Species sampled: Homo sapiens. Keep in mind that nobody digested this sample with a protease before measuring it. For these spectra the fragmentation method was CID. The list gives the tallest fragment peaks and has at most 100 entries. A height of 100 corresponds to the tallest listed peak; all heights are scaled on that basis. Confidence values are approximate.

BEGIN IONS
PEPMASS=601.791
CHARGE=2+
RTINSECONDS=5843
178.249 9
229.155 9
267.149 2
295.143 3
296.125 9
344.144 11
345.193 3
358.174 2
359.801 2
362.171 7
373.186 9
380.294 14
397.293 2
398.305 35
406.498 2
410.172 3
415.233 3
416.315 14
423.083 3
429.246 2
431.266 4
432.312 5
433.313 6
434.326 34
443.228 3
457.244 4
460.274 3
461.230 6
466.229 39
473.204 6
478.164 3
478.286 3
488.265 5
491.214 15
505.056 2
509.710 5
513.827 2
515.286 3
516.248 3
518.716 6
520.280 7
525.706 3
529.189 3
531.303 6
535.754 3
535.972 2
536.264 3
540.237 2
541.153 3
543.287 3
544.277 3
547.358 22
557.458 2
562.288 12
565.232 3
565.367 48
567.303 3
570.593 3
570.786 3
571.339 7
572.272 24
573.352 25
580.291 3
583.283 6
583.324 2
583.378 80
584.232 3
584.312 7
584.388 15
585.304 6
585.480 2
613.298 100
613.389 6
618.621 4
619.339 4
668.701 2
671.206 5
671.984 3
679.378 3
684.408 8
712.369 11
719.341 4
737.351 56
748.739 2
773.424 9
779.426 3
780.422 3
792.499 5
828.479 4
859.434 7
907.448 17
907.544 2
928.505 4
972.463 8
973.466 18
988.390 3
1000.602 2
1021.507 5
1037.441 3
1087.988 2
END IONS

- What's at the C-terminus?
  That is tyrosine (Y).

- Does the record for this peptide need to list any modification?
  None to report.

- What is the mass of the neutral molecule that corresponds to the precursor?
  The expression (m/z − 1.00728) × 2 evaluates to 1201.567 Da.

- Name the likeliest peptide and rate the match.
  DEVFVFGLNY
Chance of being right: 0.99

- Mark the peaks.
  y5 = 613.298; b6 = 737.351; y4 = 466.229; b5-H2O = 572.272; b8 = 907.448; b4 = 491.214; y6 = 712.369; b3 = 344.144; y2 = 296.125; y7 = 859.434; b4-H2O = 473.204; b9 = 1021.507; b6-H2O = 719.341

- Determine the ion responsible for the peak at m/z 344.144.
  m/z 344.144 is due to b3, that is, the first 3 residues (DEV), charge 1+.

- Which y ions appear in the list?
  y2, y4, y5, y6 and y7.

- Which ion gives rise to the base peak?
  The peak at m/z 613.298 is assigned to y5, which represents the last 5 residues (FGLNY), charge 1+.